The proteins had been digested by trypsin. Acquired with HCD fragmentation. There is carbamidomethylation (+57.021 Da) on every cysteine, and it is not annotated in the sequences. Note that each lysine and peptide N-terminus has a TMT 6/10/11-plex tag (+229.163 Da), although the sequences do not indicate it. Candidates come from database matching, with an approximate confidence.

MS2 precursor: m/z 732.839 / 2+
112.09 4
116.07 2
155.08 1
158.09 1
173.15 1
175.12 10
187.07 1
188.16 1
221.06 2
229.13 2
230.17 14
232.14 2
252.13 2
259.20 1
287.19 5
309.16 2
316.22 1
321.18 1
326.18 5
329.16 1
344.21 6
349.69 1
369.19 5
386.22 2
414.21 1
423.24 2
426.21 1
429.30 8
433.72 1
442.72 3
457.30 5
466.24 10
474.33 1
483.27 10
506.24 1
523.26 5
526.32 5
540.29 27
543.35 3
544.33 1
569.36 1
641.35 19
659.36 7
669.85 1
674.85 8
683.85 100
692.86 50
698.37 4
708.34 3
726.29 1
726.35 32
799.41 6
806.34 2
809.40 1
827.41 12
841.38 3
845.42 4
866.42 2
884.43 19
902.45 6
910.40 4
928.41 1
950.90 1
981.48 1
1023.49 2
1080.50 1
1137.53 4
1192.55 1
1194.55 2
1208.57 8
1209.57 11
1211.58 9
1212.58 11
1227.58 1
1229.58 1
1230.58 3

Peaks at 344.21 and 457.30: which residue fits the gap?
Subtraction gives 113.09, which matches the residue mass of leucine or isoleucine (L/I) (113.08).

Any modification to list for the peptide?
Yes. Present: phosphorylation on S4.

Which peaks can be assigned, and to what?
m/z 175.12: y1 +R
m/z 232.14: y2 +G
m/z 386.22: y4 +PG
m/z 483.27: y5 +P
m/z 540.29: y6 +G
m/z 726.35: y8 +GE
m/z 841.38: y9 +D
m/z 287.19: b1 +G
m/z 344.21: b2 +G
m/z 457.30: b3 +L
m/z 158.09: y1-NH3
m/z 369.19: y4-NH3
m/z 466.24: y5-NH3
m/z 523.26: y6-NH3
m/z 708.34: y8-H2O
m/z 910.40: y10-H3PO4
m/z 1023.49: y11-H3PO4
m/z 1080.50: y12-H3PO4
m/z 526.32: b4-H3PO4
m/z 641.35: b5-H3PO4
m/z 698.37: b6-H3PO4
m/z 827.41: b7-H3PO4
m/z 884.43: b8-H3PO4
m/z 981.48: b9-H3PO4
m/z 259.20: a1
m/z 316.22: a2
m/z 429.30: a3
m/z 683.85: p-H3PO4++
m/z 155.08: internal GP
m/z 187.07: internal GE
m/z 252.13: internal GPP
m/z 309.16: internal GPPG
m/z 112.09: imm. R-NH3
m/z 230.17: tag ion

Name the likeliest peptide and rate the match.
GGLS(ph)DGEGPPGGR
Confidence in the match: almost certain, 99%
Could also be: -

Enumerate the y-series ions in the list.
y1, y2, y4, y5, y6, y8 and y9.